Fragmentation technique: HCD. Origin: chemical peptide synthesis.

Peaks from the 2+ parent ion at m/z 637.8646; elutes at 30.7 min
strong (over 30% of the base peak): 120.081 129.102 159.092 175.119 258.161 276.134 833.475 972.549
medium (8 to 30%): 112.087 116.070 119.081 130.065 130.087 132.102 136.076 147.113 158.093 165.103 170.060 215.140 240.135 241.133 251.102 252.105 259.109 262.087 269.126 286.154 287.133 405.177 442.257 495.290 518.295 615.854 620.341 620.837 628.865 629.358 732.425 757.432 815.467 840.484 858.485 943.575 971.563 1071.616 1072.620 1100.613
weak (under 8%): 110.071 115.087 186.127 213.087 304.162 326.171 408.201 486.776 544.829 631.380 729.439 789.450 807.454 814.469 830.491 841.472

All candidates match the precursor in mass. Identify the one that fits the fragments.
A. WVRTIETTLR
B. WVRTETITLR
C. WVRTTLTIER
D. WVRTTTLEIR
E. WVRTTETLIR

Answer: C (WVRTTLTIER). Ion matches (b and y): 8 for A, 8 for B, 14 for C, 10 for D and 9 for E.

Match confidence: 99%
Assignments: immonium R-NH3 = 112.087 | y1-NH3 = 158.093 | immonium W = 159.092 | y1 = 175.119 | int(TL) = 215.140 | a2 = 258.161 | b2 = 286.154 | y2-NH3 = 287.133 | y2 = 304.162 | b3 = 442.257 | y8-NH3++ = 486.776 | y8++ = 495.290 | y4 = 518.295 | y9++ = 544.829 | parent-H2O++ = 628.865 | parent-NH3++ = 629.358 | y5 = 631.380 | a6 = 729.439 | y6 = 732.425 | b6 = 757.432 | y7-H2O = 815.467 | a7 = 830.491 | y7 = 833.475 | b7-H2O = 840.484 | b7 = 858.485 | a8 = 943.575 | b8 = 971.563 | y8-NH3 = 972.549 | y9-NH3 = 1071.616 | a9 = 1072.620 | b9 = 1100.613